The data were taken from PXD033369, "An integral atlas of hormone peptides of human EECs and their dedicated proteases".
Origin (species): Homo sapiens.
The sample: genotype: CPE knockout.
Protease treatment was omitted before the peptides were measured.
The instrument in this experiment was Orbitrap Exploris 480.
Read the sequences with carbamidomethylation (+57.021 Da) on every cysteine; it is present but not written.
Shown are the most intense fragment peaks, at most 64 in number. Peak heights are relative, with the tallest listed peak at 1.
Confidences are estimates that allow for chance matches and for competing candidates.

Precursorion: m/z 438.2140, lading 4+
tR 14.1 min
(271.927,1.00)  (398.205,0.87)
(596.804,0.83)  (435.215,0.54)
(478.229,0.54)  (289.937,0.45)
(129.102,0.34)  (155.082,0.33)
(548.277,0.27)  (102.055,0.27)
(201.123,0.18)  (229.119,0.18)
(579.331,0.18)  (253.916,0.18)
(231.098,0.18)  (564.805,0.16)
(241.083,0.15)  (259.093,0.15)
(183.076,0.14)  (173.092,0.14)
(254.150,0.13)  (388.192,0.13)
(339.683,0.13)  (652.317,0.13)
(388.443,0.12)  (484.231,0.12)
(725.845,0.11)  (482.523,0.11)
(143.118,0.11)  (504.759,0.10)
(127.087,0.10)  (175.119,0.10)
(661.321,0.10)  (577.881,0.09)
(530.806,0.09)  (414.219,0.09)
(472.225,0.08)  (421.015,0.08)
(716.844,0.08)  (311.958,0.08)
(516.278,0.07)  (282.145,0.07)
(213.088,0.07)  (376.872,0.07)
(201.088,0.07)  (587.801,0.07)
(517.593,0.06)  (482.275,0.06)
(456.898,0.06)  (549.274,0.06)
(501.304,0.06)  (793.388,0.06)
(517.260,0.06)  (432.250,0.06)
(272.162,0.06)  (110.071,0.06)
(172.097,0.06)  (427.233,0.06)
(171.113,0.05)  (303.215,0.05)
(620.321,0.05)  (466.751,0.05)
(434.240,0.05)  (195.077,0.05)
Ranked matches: {"EAVEEPSSKDVM(+15.99)EKR": "confident, 99%"}
Modified residues: oxidation on M12
Molecular formula: C71H120N20O29S
Error: +1.0 ppm
Matched intensity: 41%
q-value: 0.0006
Measured neutral mass: 1748.827 Da
Peaks accounted for:
ion	m/z
a1	102.055
a2	173.092
y1	175.119
b2-H2O	183.076
b2	201.088
a3	272.162
b3-H2O	282.145
y2	303.215
y5++	339.683
y6-H2O++	388.192
y10+++	398.205
y3	432.250
y12+++	484.231
y8++	504.759
y9-CH4SO++	516.278
y13+++	517.260
y13+++ isotope	517.593
y9++	548.277
y10-CH4SO++	564.805
y10-H2O++	587.801
y10++	596.804
y11-H2O++	652.317
y11++	661.321
y12-H2O++	716.844
y12++	725.845
y6	793.388